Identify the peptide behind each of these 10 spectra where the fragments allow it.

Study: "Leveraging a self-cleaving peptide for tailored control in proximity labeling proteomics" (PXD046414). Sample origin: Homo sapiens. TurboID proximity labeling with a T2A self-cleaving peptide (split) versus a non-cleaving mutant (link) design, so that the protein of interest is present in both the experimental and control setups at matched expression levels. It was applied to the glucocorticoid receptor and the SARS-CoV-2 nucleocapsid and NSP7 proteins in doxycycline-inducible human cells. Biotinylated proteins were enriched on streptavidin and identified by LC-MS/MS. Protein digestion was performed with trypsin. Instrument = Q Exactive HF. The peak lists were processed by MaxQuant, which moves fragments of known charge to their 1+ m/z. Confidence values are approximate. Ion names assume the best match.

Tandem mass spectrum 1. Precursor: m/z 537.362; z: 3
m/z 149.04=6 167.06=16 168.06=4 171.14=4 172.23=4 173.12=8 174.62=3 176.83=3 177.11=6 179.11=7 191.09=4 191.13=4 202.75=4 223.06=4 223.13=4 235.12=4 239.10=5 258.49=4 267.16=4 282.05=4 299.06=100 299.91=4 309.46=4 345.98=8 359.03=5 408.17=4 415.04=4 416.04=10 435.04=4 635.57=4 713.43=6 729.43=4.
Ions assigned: -
What it could be: not identified
Neutral mass: 1609.064 Da

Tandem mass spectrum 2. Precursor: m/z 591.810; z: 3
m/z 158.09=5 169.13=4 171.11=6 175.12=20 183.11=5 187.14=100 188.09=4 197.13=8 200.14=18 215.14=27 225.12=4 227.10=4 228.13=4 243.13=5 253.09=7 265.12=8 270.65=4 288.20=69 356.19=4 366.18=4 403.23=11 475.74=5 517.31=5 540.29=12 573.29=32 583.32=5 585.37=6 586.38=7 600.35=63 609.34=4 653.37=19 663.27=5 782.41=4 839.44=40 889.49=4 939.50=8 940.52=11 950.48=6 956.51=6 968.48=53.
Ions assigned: -
What it could be: no peptide assigned
Neutral mass: 1772.408 Da

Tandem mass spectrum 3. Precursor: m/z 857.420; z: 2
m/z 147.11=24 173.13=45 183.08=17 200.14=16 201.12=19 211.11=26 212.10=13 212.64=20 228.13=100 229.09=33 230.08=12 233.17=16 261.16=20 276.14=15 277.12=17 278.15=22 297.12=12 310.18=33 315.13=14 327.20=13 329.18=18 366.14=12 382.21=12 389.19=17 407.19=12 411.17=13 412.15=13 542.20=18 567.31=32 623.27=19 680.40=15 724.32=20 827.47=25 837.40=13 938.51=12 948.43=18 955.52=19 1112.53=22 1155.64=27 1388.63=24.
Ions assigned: -
What it could be: unidentified
Neutral mass: 1712.825 Da

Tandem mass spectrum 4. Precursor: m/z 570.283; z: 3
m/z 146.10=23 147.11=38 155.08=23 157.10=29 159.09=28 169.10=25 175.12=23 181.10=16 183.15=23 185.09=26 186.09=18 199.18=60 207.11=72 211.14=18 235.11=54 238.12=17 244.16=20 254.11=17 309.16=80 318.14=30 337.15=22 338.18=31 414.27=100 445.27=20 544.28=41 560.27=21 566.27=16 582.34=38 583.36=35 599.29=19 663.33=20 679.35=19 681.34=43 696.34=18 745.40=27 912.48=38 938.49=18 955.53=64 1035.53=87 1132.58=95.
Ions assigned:
mz,ion
147.11,y1
207.11,a2
235.11,b2
318.14,b3-CH4SO
445.27,y4
582.34,y5
696.34,internal PLYHNA
745.40,y6
955.53,y8
What it could be:
1. YAM(ox)PSSTPLYHNAIK 0.90
Chemical formula: C77H117N19O23S
Monoisotopic mass: 1707.8290 Da
Protein match: B-cell CLL/lymphoma 9-like protein (BCL9L, Q86UU0)
Neutral mass: 1707.827 Da
Residues the ladder does not order: Y1-A2, M3-T7, P8-L9, N12-I14

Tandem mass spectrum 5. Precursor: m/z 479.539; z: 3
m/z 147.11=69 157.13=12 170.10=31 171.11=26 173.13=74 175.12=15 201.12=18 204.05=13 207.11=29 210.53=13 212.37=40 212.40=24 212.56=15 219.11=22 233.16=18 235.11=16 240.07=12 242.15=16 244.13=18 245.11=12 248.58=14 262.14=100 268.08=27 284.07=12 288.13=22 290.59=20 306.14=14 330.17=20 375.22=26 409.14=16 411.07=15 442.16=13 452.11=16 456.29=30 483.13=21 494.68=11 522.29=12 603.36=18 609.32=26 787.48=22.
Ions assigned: -
What it could be: no confident match
Neutral mass: 1435.595 Da

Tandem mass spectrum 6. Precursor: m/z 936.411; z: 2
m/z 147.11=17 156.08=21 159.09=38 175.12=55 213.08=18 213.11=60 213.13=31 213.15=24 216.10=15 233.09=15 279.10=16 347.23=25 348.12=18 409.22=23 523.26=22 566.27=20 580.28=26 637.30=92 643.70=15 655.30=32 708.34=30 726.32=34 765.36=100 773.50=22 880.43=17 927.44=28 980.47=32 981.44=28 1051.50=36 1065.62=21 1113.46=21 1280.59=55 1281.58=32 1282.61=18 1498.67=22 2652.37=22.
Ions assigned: -
What it could be: unknown
Neutral mass: 1870.807 Da

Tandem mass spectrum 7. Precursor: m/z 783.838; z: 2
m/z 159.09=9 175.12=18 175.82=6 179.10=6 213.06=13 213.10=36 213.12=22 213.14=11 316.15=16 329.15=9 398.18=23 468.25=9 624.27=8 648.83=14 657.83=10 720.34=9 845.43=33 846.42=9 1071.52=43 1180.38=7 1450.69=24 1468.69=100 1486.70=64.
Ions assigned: -
What it could be: unidentified
Neutral mass: 1565.661 Da

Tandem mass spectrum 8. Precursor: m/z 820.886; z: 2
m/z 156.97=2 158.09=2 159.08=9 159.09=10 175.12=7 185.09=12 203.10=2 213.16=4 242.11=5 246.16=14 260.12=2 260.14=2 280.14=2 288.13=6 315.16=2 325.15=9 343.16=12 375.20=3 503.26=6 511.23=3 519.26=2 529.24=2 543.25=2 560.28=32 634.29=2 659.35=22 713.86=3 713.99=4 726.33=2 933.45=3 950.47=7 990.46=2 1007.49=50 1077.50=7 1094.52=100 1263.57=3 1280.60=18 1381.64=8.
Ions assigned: -
What it could be: unassigned
Neutral mass: 1639.757 Da

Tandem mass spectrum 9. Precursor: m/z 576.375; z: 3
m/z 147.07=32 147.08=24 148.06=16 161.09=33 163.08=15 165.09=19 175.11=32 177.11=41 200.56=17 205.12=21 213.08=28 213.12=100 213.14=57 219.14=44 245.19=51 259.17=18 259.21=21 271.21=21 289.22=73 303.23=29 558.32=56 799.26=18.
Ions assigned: -
What it could be: unknown
Neutral mass: 1726.103 Da

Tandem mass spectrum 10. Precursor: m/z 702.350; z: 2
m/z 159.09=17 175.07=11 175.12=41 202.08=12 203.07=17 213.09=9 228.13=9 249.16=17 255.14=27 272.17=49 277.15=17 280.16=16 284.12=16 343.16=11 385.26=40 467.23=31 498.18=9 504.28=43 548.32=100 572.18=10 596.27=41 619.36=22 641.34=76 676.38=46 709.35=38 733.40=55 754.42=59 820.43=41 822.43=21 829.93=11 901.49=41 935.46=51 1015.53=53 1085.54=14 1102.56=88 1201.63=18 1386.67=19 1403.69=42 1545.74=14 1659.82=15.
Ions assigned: -
What it could be: unassigned
Neutral mass: 1402.685 Da